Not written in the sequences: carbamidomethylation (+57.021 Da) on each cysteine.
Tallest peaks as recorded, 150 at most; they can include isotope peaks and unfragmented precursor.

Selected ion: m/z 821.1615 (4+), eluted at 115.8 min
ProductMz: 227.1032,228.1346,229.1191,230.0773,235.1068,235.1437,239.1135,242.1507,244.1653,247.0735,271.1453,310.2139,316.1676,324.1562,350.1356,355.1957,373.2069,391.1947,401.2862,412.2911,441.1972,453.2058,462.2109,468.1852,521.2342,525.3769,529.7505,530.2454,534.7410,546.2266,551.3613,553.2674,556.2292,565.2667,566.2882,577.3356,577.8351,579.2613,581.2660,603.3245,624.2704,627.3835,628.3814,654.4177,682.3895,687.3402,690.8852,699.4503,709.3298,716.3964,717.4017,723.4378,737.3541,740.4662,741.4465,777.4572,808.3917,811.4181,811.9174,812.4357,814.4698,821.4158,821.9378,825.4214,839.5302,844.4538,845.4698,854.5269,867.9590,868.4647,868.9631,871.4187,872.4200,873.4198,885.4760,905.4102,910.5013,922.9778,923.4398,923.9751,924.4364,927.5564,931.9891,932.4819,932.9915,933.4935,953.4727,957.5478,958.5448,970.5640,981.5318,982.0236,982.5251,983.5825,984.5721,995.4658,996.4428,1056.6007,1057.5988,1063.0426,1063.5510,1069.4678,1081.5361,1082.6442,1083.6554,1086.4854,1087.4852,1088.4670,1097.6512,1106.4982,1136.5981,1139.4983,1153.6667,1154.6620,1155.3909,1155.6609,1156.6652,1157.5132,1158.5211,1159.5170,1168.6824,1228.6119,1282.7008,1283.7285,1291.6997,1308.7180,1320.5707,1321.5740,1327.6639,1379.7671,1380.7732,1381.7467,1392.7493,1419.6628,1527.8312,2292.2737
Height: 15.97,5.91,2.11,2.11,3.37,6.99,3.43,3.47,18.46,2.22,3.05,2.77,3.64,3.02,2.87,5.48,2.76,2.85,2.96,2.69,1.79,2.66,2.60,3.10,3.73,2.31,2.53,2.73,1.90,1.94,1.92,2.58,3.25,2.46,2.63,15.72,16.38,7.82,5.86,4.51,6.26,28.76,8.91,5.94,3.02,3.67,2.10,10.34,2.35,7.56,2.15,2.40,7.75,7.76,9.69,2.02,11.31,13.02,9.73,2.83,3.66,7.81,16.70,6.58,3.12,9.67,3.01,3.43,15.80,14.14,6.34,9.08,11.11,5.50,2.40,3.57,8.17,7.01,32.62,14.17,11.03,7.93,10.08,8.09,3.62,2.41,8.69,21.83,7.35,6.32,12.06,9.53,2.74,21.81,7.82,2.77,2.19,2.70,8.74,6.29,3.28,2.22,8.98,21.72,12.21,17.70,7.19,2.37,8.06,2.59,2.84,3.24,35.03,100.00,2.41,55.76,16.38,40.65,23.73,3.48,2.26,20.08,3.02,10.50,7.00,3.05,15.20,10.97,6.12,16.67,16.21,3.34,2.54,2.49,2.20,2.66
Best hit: GSNLHDLADYAYVQINDTHPSMVIPELIR
Conf.: 99%
Competing matches: none found
Molecular formula: C145H225N39O46S; Calculated monoisotopic mass: 3280.6187 Da; Precursor mass error: -0.5 ppm; Matched intensity: 55%; Cleavages seen: 19 of 28; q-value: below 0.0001; Taxon: Streptococcus mutans
Labelled peaks: y10+ at 1154.6620; y10+ isotope at 1155.6609; b11+ at 1157.5132; b9+ at 923.4398; y5+ at 627.3835; b11+ isotope at 1158.5211; y21-H2O++ at 1228.6119; b10+ at 1086.4854; y10++ at 577.8351; y10+ 2nd isotope at 1156.6652; internal PE at 227.1032; y15++ at 867.9590; b12+ at 1320.5707; y15++ isotope at 868.4647; y14++ at 811.4181; y17++ at 981.5318; b8+ at 808.3917; b9+ isotope at 924.4364; b12+ isotope at 1321.5740; y16++ at 931.9891; y14++ isotope at 811.9174; y5+ isotope at 628.3814; y9+ at 1057.5988; b11++ at 579.2613; y6+ at 740.4662; b7+ at 737.3541; b10+ isotope at 1087.4852; y16-H2O++ at 922.9778; y11+ at 1291.6997; y21+++ at 825.4214; y15++ 2nd isotope at 868.9631; y8+ at 970.5640; y18++ at 1063.0426; b6+ at 624.2704; internal NL at 228.1346; b9-H2O+ at 905.4102; b11+ 2nd isotope at 1159.5170; internal QI at 242.1507; internal TH at 239.1135; internal YA at 235.1068; y18++ isotope at 1063.5510; b11-H2O+ at 1139.4983; y7+ at 839.5302; internal NDTH at 468.1852; y3+ at 401.2862; internal ADY at 350.1356; internal YVQ at 391.1947; b9-H2O++ at 453.2058; b9++ at 462.2109; y12+ at 1392.7493; b13+ at 1419.6628; y6-NH3+ at 723.4378; b10-NH3+ at 1069.4678; internal DL at 229.1191; internal ND at 230.0773; b10-H2O++ at 534.7410
Looks chimeric with: AKVILESIEVPEPVIQLMVEPK, 3+, precursor 821.14. Ions: y2+ at 244.1653; y3+ at 373.2069; b4+ at 412.2911; b5+ at 525.3769; b6+ at 654.4177; y6+ at 716.3964; b7+ at 741.4465; y7+ at 844.4538; b8+ at 854.5269; y9+ at 1056.6007; b10+ at 1082.6442; y10+ at 1153.6667; y11+ at 1282.7008

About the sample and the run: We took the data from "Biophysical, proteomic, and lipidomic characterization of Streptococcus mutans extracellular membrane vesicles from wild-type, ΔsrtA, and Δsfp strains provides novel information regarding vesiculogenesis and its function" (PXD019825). Organism of origin: Streptococcus mutans serotype C. Experimental condition: material: cytoplasmic membrane; medium: Terleckyj defined medium; genotype: srtA deletion. The digest was prepared with trypsin. Tandem mass spectra were obtained on Q Exactive HF.